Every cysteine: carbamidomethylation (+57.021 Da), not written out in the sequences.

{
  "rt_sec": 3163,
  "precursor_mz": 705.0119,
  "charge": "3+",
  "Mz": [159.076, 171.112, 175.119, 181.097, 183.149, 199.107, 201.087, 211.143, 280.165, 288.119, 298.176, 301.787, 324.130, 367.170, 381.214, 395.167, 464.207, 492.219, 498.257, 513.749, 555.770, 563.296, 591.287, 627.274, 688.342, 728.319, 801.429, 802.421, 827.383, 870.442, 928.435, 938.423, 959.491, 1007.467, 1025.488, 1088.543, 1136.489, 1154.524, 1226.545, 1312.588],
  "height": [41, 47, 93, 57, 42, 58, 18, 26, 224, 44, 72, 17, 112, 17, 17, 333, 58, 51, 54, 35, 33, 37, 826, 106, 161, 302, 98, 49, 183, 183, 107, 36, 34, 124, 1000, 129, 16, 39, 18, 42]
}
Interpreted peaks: y1 +R = 175.119, y4 +SSD = 464.207, y5 +Y = 627.274, y6 +T = 728.319, y7 +V = 827.383, y8 +T = 928.435, y9 +P = 1025.488, y10 +E = 1154.524, y12 +SA = 1312.588, b3 +[Acetyl]-GSH = 324.130, b4 +A = 395.167, b5 +P = 492.219, b6 +V = 591.287, b7 +P = 688.342, b8 +I = 801.429, b10 +SA = 959.491, b11 +E = 1088.543, y9-H2O = 1007.467, b9-H2O = 870.442, a2 = 159.076, a4 = 367.170, a6 = 563.296, int PT-CO = 171.112, int PT-H2O = 181.097, int PI-CO = 183.149, int PT = 199.107, int AE = 201.087, int PI = 211.143, int PIS-H2O = 280.165, int SAE = 288.119, int PIS = 298.176, int PISAE = 498.257
Potential peptides:
1) [Acetyl]-GSHAPVPISAEPTVTYSSDR: 99%
Theoretical neutral mass: 2112.0124 Da
Error: +0.7 ppm
Share of listed intensity explained: 96%
Bond coverage: 14 of 19
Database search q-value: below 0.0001
Protein match: 5'-nucleotidase (SMACR_07294, A0A8S8ZNS7)
Location: 2-21
Protein's organism: Sordaria macrospora
Precursor neutral mass: 2112.014 Da
Order not fixed by the main ion series: G1-H3, S9-A10, S17-D19

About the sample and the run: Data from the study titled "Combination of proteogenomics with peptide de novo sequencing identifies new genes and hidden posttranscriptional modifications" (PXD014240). The material is from Sordaria macrospora. Experimental condition: strain: R19027 (wild type); genotype: wild type; genome: PRJNA391581; material: mycelium; time: 7 days; medium: BMM liquid medium; method: trypsin digestion, pH 8. Digest: trypsin.